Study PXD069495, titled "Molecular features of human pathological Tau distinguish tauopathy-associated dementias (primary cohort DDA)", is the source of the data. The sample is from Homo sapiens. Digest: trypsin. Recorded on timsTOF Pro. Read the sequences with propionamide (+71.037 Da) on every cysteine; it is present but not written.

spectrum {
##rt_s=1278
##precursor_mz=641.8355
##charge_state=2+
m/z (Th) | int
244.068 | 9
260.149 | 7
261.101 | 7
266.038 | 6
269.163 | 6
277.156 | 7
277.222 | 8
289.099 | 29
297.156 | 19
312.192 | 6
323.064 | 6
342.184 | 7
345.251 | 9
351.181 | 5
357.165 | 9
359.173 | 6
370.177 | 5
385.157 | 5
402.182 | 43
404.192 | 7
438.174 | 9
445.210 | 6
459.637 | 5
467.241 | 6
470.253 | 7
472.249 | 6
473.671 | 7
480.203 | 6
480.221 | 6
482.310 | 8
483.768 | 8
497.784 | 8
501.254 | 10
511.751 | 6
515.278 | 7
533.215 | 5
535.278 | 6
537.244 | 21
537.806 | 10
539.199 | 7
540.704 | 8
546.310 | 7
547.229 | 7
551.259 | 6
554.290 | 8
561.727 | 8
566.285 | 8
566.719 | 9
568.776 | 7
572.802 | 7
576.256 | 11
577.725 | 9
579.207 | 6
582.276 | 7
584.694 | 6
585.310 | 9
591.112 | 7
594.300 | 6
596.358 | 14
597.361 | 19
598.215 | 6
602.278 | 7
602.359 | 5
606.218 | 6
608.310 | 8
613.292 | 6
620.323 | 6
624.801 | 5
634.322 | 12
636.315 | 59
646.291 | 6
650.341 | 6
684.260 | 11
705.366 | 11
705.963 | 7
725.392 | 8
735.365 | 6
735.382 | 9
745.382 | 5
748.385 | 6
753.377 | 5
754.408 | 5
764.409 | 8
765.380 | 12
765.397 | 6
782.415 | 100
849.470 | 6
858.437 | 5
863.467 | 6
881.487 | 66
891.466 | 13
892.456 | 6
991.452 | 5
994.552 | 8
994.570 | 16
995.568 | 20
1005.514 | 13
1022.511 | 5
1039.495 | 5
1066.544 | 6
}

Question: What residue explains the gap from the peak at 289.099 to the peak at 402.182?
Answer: For a gap of 113.083, the match is leucine or isoleucine (L/I), with residue mass 113.084.

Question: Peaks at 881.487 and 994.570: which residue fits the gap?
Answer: gap=113.083; residue=leucine or isoleucine (L/I); residue mass=113.084

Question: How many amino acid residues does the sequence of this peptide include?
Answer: A total of 11 residues.

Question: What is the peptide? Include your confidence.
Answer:
* NCLVGENHVVK [high]

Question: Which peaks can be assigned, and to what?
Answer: 261.101 -> a2, 289.099 -> b2, 345.251 -> y3, 351.181 -> int(NHV), 385.157 -> b3-NH3, 402.182 -> b3, 438.174 -> int(GENH), 480.221 -> int(ENHV), 482.310 -> y4, 497.784 -> y9^2+, 501.254 -> b4, 568.776 -> b10^2+, 596.358 -> y5, 725.392 -> y6, 764.409 -> y7-H2O, 765.397 -> y7-NH3, 782.415 -> y7, 863.467 -> y8-H2O, 881.487 -> y8, 994.570 -> y9

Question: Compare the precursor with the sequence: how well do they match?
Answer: Calculation gives m/z 641.8323, hence an error of +5.1 ppm.

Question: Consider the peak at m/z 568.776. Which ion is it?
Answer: m/z 568.776 = b10^2+; the first 10 residues (NCLVGENHVV), charge 2+.

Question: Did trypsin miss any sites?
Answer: No.

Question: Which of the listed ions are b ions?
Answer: b2, b3, b4 and b10.